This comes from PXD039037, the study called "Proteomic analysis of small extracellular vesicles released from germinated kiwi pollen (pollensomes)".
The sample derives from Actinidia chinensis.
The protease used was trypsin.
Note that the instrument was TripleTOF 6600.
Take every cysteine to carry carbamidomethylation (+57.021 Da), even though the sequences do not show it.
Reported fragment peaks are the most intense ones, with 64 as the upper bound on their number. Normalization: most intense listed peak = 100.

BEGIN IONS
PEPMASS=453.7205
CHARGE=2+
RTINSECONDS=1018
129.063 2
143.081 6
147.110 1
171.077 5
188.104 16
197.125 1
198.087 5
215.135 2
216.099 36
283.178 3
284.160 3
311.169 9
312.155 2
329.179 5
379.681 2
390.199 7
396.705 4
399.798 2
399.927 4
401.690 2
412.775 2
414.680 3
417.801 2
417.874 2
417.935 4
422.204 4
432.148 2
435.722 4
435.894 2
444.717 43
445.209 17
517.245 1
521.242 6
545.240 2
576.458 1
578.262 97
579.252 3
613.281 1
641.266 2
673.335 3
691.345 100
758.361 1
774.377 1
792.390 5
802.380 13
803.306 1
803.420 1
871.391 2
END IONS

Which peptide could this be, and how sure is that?
1) NTLGMNEK, probability 99%

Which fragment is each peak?
147.110 -> y1+, 188.104 -> a2+, 198.087 -> b2-H2O+, 216.099 -> b2+, 311.169 -> b3-H2O+, 312.155 -> b3-NH3+, 329.179 -> b3+, 390.199 -> y3+, 396.705 -> y7++, 444.717 -> p-H2O++, 445.209 -> p-NH3++, 517.245 -> b5+, 521.242 -> y4+, 578.262 -> y5+, 613.281 -> b6-H2O+, 673.335 -> y6-H2O+, 691.345 -> y6+, 774.377 -> y7-H2O+, 792.390 -> y7+